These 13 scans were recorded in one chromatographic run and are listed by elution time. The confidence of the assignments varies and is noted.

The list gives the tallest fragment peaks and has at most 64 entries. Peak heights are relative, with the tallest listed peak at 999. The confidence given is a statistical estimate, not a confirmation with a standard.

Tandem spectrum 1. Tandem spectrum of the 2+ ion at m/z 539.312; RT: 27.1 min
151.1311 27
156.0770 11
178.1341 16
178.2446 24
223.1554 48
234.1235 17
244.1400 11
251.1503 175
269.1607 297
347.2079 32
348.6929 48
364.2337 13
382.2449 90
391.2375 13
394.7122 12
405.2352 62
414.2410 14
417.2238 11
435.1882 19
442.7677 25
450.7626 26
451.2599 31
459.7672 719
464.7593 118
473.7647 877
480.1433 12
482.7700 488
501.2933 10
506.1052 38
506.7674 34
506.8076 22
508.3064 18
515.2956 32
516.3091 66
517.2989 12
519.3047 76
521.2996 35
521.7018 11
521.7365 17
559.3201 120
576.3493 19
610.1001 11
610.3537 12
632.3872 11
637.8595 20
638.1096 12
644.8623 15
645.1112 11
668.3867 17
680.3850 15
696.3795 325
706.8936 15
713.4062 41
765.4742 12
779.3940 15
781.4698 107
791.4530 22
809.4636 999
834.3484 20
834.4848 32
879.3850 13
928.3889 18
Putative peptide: SRTTIHLHL [near certain, 99%]
Ions assigned: 244.14 [b2], 251.15 [y2-H2O], 269.16 [y2], 348.69 [b6(2+)], 364.23 [y3-H2O], 382.24 [y3], 405.24 [b7(2+)], 464.76 [b8-H2O(2+)], 473.76 [b8(2+)], 501.29 [y4-H2O], 519.30 [y4], 559.32 [b5], 632.39 [y5], 668.39 [a6], 696.38 [b6], 781.47 [a7], 791.45 [b7-H2O], 809.46 [b7], 834.48 [y7]

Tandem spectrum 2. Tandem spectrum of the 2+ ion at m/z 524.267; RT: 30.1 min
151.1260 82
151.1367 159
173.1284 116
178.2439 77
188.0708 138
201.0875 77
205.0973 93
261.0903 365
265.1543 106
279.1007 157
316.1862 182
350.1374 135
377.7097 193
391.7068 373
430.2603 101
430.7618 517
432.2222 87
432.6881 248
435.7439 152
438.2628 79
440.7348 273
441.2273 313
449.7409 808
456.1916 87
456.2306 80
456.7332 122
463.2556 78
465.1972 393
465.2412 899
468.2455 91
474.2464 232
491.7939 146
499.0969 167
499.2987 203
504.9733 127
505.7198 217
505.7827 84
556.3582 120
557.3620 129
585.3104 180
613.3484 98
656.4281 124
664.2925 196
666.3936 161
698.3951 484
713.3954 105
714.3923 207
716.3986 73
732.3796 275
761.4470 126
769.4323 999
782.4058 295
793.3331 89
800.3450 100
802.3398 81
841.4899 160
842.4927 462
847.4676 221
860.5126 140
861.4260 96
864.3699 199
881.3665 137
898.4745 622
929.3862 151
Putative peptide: SVRQNLAEM [near certain, 99%]
Ions assigned: 261.09 [y2-H2O], 279.10 [y2], 350.14 [y3], 440.73 [b8-H2O(2+)], 441.23 [b8-NH3(2+)], 449.74 [b8(2+)], 585.31 [b5], 698.40 [b6], 769.43 [b7], 861.43 [y7], 898.47 [b8]

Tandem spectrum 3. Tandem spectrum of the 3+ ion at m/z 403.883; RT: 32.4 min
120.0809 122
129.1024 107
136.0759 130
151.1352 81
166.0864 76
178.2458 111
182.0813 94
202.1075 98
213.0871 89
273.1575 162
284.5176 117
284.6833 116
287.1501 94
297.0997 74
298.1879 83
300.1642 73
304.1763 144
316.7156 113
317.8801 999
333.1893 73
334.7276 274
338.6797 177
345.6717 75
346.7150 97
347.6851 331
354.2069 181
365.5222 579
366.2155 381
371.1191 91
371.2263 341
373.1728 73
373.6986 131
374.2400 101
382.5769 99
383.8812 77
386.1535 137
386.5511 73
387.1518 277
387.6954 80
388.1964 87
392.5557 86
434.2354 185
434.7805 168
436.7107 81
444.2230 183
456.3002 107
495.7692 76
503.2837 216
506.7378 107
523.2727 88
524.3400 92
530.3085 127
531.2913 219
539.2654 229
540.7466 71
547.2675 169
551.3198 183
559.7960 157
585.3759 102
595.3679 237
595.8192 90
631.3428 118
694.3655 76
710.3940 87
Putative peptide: FRFQQENLK [very likely, 90%]
Ions assigned: 120.08 [F immonium], 129.10 [y1-H2O], 287.15 [b2-NH3], 304.18 [b2], 345.67 [b5-NH3(2+)], 374.24 [y3], 503.28 [y4], 523.27 [b8-H2O(2+)], 631.34 [y5]

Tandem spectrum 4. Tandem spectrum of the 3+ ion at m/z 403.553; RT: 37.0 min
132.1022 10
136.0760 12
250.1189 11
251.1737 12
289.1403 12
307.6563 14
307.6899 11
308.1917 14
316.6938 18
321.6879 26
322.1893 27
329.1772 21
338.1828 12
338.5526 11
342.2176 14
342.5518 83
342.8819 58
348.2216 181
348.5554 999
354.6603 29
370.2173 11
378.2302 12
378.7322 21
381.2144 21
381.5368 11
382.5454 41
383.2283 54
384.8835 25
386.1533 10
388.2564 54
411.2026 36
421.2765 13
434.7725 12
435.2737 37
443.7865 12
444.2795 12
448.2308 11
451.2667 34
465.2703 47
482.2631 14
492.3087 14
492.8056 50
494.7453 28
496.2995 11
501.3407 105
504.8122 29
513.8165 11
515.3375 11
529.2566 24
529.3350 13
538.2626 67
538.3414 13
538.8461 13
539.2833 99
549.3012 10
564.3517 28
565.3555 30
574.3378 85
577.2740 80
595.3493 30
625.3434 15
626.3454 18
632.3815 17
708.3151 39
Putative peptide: RYQEMIQKL [near certain, 99%]
Ions assigned: 132.10 [y1], 136.08 [Y immonium], 251.17 [y4(2+)], 289.14 [b4(2+)], 316.69 [y5(2+)], 354.66 [b5(2+)], 381.21 [y6(2+)], 388.26 [y3], 411.20 [b6(2+)], 448.23 [b3], 501.34 [y4], 539.28 [b8(2+)], 577.27 [b4], 632.38 [y5], 708.32 [b5]

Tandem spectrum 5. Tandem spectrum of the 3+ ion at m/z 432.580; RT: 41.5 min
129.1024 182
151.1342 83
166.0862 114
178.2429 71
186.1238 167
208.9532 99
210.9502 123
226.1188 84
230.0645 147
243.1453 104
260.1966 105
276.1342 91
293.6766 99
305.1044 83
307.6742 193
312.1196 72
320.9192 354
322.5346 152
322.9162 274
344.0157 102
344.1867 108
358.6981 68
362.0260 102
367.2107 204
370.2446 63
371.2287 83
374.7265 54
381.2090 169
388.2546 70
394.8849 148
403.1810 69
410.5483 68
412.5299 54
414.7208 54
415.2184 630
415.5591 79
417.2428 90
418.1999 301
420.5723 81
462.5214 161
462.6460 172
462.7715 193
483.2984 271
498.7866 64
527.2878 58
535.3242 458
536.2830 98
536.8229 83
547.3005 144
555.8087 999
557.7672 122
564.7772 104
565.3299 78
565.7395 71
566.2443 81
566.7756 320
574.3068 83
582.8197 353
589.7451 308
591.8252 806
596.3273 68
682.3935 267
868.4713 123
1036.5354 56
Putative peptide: GKNKWFFQKL [near certain, 99%]
Ions assigned: 186.12 [b2], 260.20 [y2], 307.67 [b5(2+)], 370.24 [y3-H2O], 371.23 [y3-NH3], 381.21 [b6(2+)], 388.25 [y3], 498.79 [y7(2+)], 535.32 [y4], 547.30 [y8-NH3(2+)], 555.81 [y8(2+)], 574.31 [b9-NH3(2+)], 582.82 [b9(2+)], 596.33 [b5-H2O], 682.39 [y5], 868.47 [y6], 1036.54 [b8]

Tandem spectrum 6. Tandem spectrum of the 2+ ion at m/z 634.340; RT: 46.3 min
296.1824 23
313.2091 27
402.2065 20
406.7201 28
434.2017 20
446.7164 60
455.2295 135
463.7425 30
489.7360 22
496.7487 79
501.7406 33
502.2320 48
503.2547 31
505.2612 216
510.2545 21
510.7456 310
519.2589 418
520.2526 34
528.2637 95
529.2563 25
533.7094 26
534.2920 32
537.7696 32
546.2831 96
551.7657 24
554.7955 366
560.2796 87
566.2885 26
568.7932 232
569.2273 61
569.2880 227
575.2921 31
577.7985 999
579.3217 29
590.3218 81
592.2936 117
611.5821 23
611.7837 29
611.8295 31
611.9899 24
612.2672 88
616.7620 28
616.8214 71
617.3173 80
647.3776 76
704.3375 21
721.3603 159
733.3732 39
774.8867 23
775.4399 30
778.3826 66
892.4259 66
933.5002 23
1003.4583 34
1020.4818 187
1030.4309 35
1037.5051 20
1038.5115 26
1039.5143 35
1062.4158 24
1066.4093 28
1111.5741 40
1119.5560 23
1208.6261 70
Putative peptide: RRFFMGNQVL [near certain, 99%]
Ions assigned: 296.18 [b2-NH3], 313.21 [b2], 446.72 [b7-NH3(2+)], 455.23 [b7(2+)], 510.25 [b8-H2O(2+)], 510.75 [b8-NH3(2+)], 519.26 [b8(2+)], 560.28 [b9-NH3(2+)], 568.79 [b9(2+)], 590.32 [b4-NH3], 721.36 [b5-NH3], 778.38 [b6-NH3], 892.43 [b7-NH3], 1020.48 [b8-NH3], 1037.51 [b8], 1111.57 [y9], 1119.56 [b9-NH3]

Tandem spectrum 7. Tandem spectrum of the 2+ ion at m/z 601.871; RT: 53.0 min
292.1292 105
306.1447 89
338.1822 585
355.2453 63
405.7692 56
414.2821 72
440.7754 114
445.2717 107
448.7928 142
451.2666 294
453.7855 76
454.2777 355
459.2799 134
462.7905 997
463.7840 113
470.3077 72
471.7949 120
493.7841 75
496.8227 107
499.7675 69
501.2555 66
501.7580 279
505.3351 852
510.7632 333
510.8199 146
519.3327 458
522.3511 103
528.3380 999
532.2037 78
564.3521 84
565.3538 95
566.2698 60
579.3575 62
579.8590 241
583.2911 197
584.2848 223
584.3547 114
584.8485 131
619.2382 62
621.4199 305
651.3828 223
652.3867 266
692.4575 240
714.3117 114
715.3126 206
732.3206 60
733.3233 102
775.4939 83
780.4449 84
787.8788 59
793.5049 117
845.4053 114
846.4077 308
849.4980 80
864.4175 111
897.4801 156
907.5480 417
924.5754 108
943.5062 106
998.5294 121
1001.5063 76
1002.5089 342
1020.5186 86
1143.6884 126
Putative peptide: RRILVATNLF [very likely, 90%]
Ions assigned: 355.25 [b6(2+)], 405.77 [b7(2+)], 453.79 [b8-H2O(2+)], 454.28 [b8-NH3(2+)], 462.79 [b8(2+)], 510.82 [b9-NH3(2+)], 519.33 [b9(2+)], 522.35 [b4-NH3], 621.42 [b5-NH3], 692.46 [b6-NH3], 793.50 [b7-NH3], 907.55 [b8-NH3], 924.58 [b8]

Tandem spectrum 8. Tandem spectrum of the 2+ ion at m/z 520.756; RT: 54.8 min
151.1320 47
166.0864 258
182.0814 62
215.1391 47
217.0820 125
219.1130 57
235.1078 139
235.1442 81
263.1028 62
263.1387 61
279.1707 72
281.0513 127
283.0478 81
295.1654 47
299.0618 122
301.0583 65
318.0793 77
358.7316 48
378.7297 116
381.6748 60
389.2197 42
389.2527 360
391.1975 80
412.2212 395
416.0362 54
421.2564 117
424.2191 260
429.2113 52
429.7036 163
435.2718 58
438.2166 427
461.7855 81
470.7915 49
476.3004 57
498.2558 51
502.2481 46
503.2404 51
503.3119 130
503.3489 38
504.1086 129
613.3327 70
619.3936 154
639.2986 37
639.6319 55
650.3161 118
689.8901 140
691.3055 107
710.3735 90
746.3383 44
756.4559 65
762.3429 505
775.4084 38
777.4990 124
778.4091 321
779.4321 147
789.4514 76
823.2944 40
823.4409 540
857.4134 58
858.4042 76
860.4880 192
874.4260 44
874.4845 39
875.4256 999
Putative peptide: DFKEGNAIF [near certain, 99%]
Ions assigned: 166.09 [y1], 235.11 [a2], 263.10 [b2], 279.17 [y2], 381.67 [b7(2+)], 391.20 [b3], 429.21 [b8-H2O(2+)], 429.70 [b8-NH3(2+)], 438.22 [b8(2+)], 650.32 [y6], 691.31 [b6], 762.34 [b7], 778.41 [y7], 857.41 [b8-H2O], 858.40 [b8-NH3], 875.43 [b8]

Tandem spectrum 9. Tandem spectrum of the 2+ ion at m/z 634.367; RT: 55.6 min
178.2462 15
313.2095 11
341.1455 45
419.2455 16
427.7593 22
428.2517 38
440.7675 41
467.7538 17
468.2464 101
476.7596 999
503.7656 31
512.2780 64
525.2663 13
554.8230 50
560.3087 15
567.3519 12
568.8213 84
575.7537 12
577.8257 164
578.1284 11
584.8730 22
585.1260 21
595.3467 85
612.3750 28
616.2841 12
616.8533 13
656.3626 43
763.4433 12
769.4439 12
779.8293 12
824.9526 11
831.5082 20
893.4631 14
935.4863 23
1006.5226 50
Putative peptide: RRWLPAGDALL [near certain, 99%]
Ions assigned: 313.21 [b2], 341.15 [internal-PAGD], 419.25 [b7(2+)], 467.75 [b8-H2O(2+)], 468.25 [b8-NH3(2+)], 476.76 [b8(2+)], 503.77 [b9-NH3(2+)], 512.28 [b9(2+)], 525.27 [internal-PAGDAL], 560.31 [b10-NH3(2+)], 568.82 [b10(2+)], 595.35 [b4-NH3], 612.38 [b4], 656.36 [y7], 763.44 [b6-NH3], 769.44 [y8], 935.49 [b8-NH3], 1006.52 [b9-NH3]

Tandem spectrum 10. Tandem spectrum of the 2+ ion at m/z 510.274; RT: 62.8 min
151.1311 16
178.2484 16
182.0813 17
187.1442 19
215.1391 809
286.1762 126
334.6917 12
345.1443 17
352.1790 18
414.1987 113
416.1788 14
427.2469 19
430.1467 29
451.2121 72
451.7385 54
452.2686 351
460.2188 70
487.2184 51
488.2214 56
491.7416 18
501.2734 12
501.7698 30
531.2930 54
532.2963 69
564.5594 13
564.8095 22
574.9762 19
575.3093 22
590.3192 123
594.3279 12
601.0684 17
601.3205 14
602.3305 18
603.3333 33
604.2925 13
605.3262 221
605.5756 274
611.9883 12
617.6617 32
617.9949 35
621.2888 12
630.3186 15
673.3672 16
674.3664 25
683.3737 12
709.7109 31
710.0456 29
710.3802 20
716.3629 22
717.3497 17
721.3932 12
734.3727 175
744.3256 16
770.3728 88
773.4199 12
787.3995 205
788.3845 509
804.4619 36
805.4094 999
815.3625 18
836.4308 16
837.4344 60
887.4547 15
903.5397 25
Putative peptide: TIYENLAPV [near certain, 99%]
Ions assigned: 187.14 [a2], 215.14 [b2], 286.18 [y3], 501.27 [p-H2O(2+)], 621.29 [b5], 716.36 [b6-H2O], 717.35 [b6-NH3], 734.37 [b6], 787.40 [b7-H2O], 788.38 [b7-NH3], 805.41 [b7]

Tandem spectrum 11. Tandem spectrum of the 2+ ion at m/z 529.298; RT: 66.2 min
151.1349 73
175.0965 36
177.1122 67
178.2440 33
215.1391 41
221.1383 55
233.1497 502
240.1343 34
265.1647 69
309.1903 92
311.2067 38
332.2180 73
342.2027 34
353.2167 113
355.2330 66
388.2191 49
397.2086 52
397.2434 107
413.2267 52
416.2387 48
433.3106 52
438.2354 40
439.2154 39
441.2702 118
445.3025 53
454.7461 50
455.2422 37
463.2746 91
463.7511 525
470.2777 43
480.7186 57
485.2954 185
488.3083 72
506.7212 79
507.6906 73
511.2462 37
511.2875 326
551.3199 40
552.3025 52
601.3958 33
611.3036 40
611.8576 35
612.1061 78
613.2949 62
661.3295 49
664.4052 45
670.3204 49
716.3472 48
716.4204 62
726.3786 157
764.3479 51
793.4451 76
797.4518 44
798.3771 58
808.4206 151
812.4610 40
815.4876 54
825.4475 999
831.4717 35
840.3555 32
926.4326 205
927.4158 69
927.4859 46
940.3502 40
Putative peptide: QLNEQLVTL [toss-up, 60%]; or SSPNLNIVTL [long shot, 25%]
Ions assigned for the first candidate: 215.14 [y2-H2O], 233.15 [y2], 332.22 [y3], 445.30 [y4], 613.29 [b5], 726.38 [b6], 797.45 [a7], 808.42 [b7-NH3], 825.45 [b7]
Likely interfering peptide: QLVDIIEKV (2+), giving 488.31 [y4], 601.40 [y5], 716.42 [y6], 815.49 [y7]

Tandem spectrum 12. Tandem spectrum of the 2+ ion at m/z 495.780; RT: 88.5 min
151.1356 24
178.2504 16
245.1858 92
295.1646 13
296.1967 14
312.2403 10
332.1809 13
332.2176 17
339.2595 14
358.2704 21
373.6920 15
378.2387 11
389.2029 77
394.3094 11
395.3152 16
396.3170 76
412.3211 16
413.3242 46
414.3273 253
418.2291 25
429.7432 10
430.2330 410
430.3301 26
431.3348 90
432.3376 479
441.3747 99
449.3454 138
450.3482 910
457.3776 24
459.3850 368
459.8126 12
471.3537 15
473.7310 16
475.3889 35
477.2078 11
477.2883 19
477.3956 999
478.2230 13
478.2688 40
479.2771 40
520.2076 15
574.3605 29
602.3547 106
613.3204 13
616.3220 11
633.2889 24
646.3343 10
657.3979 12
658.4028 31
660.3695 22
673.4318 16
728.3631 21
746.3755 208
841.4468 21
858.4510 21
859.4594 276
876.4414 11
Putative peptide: SLTDLCIII [very likely, 85%]; or other [long shot, 15%]
Ions assigned: 245.19 [y2], 358.27 [y3], 574.36 [y5], 633.29 [b6], 728.36 [b7-H2O], 746.38 [b7], 841.45 [b8-H2O], 859.46 [b8]

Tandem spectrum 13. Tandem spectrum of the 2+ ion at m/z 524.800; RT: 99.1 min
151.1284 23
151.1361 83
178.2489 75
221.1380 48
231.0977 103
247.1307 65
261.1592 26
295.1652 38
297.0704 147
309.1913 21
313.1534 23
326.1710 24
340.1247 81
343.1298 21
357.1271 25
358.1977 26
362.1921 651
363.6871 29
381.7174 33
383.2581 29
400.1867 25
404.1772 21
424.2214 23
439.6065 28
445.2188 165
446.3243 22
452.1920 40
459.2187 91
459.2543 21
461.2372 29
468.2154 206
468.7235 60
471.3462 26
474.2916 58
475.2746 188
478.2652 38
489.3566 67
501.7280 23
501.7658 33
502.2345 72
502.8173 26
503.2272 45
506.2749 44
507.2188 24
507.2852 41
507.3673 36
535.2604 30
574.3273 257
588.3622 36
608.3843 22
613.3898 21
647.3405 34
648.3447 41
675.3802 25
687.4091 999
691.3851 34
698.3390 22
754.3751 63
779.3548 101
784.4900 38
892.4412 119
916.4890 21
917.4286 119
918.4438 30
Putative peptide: AEFLLLTEL [very likely, 90%]
Ions assigned: 231.10 [internal-TE], 261.16 [internal-FL], 362.19 [y3], 461.24 [b4], 475.27 [y4], 574.33 [b5], 588.36 [y5], 687.41 [b6]

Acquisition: Sampled organism(s): Homo sapiens. Sample details: material: CD34-enriched hematopoietic progenitor cells from mobilized blood; clinical group: benign (no hematological malignancy); extract: HLA class I peptides (W6/32 immunoaffinity); method: nano-LC-MS/MS, Orbitrap Fusion Lumos, CID, positive. No enzymatic digestion preceded the measurement of these peptides. Spectra were acquired by CID fragmentation.